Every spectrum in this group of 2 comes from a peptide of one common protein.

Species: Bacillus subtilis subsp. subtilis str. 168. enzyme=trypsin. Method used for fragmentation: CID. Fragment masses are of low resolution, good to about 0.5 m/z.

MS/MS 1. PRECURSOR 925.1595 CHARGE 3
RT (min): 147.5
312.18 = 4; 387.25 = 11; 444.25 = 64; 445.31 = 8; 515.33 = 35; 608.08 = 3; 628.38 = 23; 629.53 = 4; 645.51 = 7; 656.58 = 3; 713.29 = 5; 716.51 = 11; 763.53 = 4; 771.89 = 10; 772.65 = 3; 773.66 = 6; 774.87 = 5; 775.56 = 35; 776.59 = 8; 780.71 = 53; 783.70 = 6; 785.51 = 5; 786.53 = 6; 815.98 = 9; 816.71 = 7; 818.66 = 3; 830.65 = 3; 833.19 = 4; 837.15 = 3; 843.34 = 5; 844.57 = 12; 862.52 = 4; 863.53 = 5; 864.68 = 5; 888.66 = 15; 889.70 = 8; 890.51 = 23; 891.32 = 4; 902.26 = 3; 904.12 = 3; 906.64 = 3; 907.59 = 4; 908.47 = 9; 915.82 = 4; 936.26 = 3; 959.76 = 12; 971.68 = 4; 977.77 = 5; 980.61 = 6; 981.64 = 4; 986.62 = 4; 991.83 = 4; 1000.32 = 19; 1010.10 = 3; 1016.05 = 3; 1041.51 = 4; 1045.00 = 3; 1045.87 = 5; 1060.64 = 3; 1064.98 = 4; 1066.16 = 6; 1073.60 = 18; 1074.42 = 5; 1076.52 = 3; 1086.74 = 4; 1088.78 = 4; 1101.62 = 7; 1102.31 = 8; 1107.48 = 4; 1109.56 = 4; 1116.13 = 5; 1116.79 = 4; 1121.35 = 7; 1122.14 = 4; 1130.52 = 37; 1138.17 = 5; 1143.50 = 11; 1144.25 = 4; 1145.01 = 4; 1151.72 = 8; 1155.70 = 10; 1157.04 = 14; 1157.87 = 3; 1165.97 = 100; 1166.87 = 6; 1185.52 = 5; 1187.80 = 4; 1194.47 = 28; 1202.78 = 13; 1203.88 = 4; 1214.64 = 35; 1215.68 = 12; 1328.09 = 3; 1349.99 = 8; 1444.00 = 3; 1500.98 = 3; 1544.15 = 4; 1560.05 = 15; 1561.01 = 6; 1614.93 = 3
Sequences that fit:
1. ADLAKPVDLGYAPLFNEALFIAGPDR (almost certain)
Interpreted peaks: 387.25 [y3] | 444.25 [y4] | 445.31 [y4 13C] | 515.33 [y5] | 628.38 [y6] | 629.53 [y6 13C] | 656.58 [b13^2+] | 771.89 [y14-18^2+ or y14-17^2+] | 775.56 [y7] | 776.59 [y7 13C] | 780.71 [y14^2+] | 786.53 [b15^2+] | 815.98 [y15^2+] | 888.66 [y8] | 889.70 [y8 13C] | 908.47 [b17^2+] | 959.76 [y9] | 980.61 [b10] | 981.64 [b10 13C] | 1000.32 [b19^2+] | 1073.60 [b20^2+] | 1088.78 [y10] | 1130.52 [b21^2+] | 1138.17 [y21^2+] | 1143.50 [b11] | 1157.04 [b22-18^2+ or b22-17^2+] | 1165.97 [b22^2+] | 1194.47 [b23^2+] | 1202.78 [y11] | 1203.88 [y11 13C] | 1214.64 [b12] | 1215.68 [b12 13C] | 1560.05 [y14] | 1561.01 [y14 13C]

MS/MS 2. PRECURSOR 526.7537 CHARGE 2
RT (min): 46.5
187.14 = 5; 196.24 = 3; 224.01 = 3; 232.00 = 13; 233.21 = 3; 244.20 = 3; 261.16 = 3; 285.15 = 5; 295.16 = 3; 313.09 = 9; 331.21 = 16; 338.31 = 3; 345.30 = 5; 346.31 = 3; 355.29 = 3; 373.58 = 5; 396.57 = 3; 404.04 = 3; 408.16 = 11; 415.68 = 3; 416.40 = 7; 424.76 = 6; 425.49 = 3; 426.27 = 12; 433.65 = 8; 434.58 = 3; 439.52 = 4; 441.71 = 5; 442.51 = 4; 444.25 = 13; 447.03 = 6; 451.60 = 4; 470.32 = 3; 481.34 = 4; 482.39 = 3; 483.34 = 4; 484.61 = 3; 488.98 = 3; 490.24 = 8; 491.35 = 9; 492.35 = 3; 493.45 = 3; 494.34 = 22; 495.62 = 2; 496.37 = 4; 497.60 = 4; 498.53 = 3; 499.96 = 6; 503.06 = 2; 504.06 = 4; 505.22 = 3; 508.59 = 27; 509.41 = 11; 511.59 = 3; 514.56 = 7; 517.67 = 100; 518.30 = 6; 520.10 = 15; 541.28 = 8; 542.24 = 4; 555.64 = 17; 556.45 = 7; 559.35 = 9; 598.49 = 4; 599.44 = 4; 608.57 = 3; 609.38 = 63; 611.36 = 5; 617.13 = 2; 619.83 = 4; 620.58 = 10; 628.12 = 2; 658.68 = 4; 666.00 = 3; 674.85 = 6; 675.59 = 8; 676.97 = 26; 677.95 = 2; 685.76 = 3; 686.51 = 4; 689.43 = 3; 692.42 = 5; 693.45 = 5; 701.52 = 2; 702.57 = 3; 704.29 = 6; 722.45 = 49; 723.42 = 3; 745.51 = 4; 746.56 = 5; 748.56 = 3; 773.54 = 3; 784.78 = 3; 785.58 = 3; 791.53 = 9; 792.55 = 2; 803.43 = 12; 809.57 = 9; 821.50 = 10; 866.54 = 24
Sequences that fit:
1. ADGSLDYVGR (almost certain)
Interpreted peaks: 187.14 [b2] | 244.20 [b3] | 331.21 [b4 or y3] | 426.27 [b5-18] | 444.25 [b5] | 491.35 [y9^2+] | 494.34 [y4] | 517.67 [precursor-18^2+] | 541.28 [b6-18] | 542.24 [b6-18 13C] | 559.35 [b6] | 609.38 [y5] | 722.45 [y6] | 723.42 [y6 13C] | 791.53 [y7-18] | 803.43 [b8-18] | 809.57 [y7] | 821.50 [b8] | 866.54 [y8]

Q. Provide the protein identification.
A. Dimodular nonribosomal peptide synthase (dhbF, P45745).